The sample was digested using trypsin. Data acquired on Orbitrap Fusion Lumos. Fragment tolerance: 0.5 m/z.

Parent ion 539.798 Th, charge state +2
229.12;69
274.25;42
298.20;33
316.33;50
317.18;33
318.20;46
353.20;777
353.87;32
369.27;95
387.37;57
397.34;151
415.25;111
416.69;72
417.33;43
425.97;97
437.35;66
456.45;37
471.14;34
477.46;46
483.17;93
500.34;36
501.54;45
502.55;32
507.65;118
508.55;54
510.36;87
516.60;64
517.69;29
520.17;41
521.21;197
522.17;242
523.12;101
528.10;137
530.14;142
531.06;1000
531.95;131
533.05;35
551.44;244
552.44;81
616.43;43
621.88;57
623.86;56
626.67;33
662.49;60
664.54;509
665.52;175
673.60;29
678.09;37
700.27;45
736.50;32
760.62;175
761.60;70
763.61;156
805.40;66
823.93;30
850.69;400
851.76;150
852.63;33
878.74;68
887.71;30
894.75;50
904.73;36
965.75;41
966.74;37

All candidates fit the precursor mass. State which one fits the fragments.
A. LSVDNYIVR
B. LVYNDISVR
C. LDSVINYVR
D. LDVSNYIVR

C, namely LDSVINYVR.

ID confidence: confident
What each peak is: 229.12 = b2+ | 274.25 = y2+ | 298.20 = b3-H2O+ | 316.33 = b3+ | 397.34 = b4-H2O+ | 415.25 = b4+ | 425.97 = y7++ | 437.35 = y3+ | 510.36 = b5-H2O+ | 531.06 = precursor-H2O++ | 551.44 = y4+ | 552.44 = y4+ iso1 | 664.54 = y5+ | 665.52 = y5+ iso1 | 763.61 = y6+ | 805.40 = b7+ | 850.69 = y7+ | 851.76 = y7+ iso1 | 887.71 = b8-NH3+ | 904.73 = b8+ | 965.75 = y8+